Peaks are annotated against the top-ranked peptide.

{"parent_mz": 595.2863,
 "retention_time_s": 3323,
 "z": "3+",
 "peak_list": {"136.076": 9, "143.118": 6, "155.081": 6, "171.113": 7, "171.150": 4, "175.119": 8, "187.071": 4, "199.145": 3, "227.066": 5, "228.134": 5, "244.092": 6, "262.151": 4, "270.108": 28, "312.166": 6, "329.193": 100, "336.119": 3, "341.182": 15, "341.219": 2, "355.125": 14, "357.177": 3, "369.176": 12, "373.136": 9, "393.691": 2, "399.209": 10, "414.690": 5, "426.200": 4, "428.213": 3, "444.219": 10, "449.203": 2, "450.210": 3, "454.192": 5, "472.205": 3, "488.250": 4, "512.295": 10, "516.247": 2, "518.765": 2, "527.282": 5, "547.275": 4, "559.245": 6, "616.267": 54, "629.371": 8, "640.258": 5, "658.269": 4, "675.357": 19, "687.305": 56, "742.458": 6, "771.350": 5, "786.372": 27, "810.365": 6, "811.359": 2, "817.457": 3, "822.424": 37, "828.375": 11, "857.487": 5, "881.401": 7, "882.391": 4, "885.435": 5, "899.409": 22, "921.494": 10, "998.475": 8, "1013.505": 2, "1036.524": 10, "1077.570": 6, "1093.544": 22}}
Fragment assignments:
y1 175.119
y3 329.193
y4 444.219
y5 559.245
y6 616.267
y7 687.305
y8 786.372
y8(2+) 393.691
y9 885.435
y11 1013.505
b3 373.136
b4 472.205
b6 658.269
b7 771.350
b8 828.375
b9 899.409
b10 998.475
y3-NH3 312.166
b2-H2O 227.066
b3-H2O 355.125
b4-H2O 454.192
b6-H2O 640.258
b8-H2O 810.365
b9-H2O 881.401
b9-NH3 882.391
internal LG-CO 143.118
internal PG 155.081
internal LG 171.113
internal VV-CO 171.150
internal GE 187.071
internal VV 199.145
internal QV 228.134
internal DQ 244.092
internal DPG 270.108
internal LGAV 341.219
internal GELG 357.177
Top hit: EDQVGELGAVVAGDDPGR
Estimated confidence: 99%
Elemental formula: C73H118N22O30
Precursor mass error: -0.8 ppm
Matched intensity: 67%
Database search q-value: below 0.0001
Source protein: Iminosuccinate reductase (bhcD, A1B8Z0)
Protein's organism: Paracoccus denitrificans
Precursor neutral mass: 1782.837 Da

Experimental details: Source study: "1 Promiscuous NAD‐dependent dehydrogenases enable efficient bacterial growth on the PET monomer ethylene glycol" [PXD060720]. The sample material stems from Paracoccus denitrificans SD1. Sample conditions: material: cells. Proteins were cut into peptides with trypsin. Instrument used: Orbitrap Exploris 480. Fragmentation used: HCD.